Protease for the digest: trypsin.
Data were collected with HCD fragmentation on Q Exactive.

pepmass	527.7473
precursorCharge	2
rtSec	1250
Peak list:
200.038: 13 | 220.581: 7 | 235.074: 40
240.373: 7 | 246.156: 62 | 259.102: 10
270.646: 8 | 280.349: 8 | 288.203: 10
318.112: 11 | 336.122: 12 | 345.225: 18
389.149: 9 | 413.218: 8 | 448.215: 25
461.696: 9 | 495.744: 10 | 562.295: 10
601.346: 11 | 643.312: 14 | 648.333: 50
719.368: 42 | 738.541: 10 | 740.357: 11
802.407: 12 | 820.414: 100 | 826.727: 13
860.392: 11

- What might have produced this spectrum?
  - SM[Oxidation]TASLSDAR (confidence 0.99)

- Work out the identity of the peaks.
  {"235.074": "b2", "246.156": "y2", "318.112": "b3-H2O", "336.122": "b3", "389.149": "b4-H2O", "448.215": "y4", "495.744": "p-CH4SO++", "648.333": "y6", "719.368": "y7", "802.407": "y8-H2O", "820.414": "y8"}

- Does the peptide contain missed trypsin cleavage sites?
  It has none.

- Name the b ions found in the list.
  b2 and b3.

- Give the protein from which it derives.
  Protein transport protein Sec24A (SEC24A, O95486), residues 855 to 864.

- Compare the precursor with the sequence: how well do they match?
  Error +3.8 ppm vs. calculated m/z 527.7453.